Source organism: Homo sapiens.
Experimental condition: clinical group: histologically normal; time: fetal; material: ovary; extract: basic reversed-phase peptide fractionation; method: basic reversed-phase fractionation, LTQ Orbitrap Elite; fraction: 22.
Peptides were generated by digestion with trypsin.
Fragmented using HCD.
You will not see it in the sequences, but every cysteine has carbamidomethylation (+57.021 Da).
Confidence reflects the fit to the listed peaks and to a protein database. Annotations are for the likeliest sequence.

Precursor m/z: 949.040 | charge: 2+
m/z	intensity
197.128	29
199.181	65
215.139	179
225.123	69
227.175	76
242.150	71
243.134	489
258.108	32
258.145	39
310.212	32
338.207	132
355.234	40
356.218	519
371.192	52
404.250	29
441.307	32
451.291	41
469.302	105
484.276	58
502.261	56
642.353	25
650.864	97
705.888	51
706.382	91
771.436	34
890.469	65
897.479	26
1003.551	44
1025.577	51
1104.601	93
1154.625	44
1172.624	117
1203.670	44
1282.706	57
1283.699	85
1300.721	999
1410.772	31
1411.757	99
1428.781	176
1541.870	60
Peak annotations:
404.250 y3
890.469 y7
1003.551 y8
1104.601 y9
1203.670 y10
1300.721 y11
650.864 y11++
1428.781 y12
1541.870 y13
771.436 y13++
243.134 b2
356.218 b3
469.302 b4
258.145 y2-H2O
1282.706 y11-H2O
1283.699 y11-NH3
642.353 y11-NH3++
1410.772 y12-H2O
1411.757 y12-NH3
705.888 y12-H2O++
706.382 y12-NH3++
225.123 b2-H2O
338.207 b3-H2O
451.291 b4-H2O
215.139 a2
441.307 a4
197.128 internal-PV
199.181 internal-LL-CO
227.175 internal-LL
242.150 internal-LQ
355.234 internal-LLQ
Matches:
1. ELLLQPVTISRNEKEK (prob. 99%)
PTMs: none | Elemental formula: C83H145N23O27 | Bond coverage: 9 of 15 | Protein match: Actin-related protein 2/3 complex subunit 4 (ARPC4, P59998) | Protein positions: 45-60 | Precursor neutral mass: 1896.065 Da